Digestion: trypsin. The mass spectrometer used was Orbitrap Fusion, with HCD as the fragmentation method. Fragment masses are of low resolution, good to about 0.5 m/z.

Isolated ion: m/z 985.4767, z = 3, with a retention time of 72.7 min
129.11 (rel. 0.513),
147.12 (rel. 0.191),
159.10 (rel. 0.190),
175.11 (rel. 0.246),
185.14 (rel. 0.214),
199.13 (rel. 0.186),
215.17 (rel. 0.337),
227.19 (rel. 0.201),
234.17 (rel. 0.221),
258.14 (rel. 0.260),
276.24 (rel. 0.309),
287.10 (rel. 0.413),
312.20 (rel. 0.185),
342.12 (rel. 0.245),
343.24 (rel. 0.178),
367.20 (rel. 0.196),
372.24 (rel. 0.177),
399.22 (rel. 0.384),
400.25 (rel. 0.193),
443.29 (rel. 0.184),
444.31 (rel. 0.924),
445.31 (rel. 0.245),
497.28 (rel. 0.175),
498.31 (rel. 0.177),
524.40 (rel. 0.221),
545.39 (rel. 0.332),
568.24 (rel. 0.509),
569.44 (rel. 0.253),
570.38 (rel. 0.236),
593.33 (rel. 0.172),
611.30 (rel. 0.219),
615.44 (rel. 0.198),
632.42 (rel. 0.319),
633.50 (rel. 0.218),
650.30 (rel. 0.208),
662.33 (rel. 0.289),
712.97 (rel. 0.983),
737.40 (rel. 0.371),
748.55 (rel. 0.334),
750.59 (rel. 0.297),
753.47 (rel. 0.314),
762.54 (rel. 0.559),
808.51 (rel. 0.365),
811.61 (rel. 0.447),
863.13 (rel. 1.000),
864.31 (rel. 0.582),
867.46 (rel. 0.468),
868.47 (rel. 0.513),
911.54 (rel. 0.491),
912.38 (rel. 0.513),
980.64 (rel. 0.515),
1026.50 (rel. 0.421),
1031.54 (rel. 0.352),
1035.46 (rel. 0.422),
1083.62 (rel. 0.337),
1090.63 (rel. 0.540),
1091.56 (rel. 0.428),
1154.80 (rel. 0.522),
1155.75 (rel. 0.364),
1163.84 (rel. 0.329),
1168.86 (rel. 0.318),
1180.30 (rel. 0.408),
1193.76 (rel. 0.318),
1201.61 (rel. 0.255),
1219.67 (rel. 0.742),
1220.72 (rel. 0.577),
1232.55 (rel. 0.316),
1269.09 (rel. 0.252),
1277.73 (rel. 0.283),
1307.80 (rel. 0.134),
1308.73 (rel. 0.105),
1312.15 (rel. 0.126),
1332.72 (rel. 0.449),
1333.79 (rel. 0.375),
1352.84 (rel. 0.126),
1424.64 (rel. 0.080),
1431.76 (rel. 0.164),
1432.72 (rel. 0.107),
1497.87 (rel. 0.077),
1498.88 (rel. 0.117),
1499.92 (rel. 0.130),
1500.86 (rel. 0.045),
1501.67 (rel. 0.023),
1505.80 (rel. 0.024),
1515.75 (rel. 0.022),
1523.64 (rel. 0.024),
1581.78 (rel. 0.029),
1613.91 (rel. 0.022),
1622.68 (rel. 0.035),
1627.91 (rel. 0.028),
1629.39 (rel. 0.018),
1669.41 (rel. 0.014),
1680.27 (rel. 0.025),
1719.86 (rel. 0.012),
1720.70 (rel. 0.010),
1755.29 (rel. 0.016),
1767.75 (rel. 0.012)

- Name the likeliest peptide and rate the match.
  THDGLSEASQGPEDVVIEETDLSTPLSK
Confidence: secure

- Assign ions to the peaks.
  712.97 [b14²⁺], 444.31 [y4], 1219.67 [y11], 1220.72 [y11 isotope], 762.54 [b15²⁺], 1090.63 [y10], 129.11 [y1-H2O], 868.47 [b17²⁺], 1332.72 [y12], 1091.56 [y10 isotope], 1026.50 [b10], 1333.79 [y12 isotope], 1083.62 [b11], 545.39 [y5], 632.42 [y6], 753.47 [b15-H2O²⁺], 1201.61 [y11-H2O], 445.31 [y4 isotope], 524.40 [b5], 234.17 [y2], 611.30 [b6], 615.44 [y6-NH3], 147.12 [y1], 593.33 [b6-H2O], 1431.76 [y13], 1432.72 [y13 isotope], 1424.64 [b14], 1622.68 [b16], 1627.91 [y15-H2O], 1523.64 [b15], 1505.80 [b15-H2O]

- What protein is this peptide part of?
  APC membrane recruitment protein 1 (Amer1, Q7TS75), residues 95 to 122.

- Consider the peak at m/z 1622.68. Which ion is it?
  m/z 1622.68 is assigned as b16, that is, the first 16 residues (THDGLSEASQGPEDVV), charge 1+.

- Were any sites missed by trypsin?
  No site was missed.